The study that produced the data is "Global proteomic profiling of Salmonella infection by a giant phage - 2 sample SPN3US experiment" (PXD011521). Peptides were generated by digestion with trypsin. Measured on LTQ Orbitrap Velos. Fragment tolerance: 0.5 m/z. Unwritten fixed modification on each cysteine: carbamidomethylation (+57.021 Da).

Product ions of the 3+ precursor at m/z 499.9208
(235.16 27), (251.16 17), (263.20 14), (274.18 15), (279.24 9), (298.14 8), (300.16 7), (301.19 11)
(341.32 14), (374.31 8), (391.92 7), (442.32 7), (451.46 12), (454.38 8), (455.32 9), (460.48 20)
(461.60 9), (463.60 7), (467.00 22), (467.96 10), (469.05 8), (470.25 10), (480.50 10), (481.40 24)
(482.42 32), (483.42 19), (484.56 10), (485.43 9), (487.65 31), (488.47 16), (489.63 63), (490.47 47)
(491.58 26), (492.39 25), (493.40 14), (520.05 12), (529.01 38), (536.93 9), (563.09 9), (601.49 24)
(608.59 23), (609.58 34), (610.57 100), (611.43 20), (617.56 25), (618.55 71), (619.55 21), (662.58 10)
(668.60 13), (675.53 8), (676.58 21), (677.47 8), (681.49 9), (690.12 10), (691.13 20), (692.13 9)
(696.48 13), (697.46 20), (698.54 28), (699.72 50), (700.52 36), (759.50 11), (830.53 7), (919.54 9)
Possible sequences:
- VYYH[+15.9949]HTGHIGGIK (tentative, 50%)
- VYYHH[+15.9949]TGHIGGIK (speculative, 15%)
Observed mass: 1496.741 Da
Assigned peaks (best match): 235.16 a2; 263.20 b2; 300.16 y3-NH3; 341.32 y7^2; 374.31 y4; 391.92 y8^2; 451.46 b12^3 or y9-H2O^2; 460.48 y9^2; 470.25 y5-NH3; 536.93 y10^2; 563.09 b9^2; 618.55 y11^2; 676.58 b12^2; 681.49 y7; 699.72 y12^2; 919.54 y9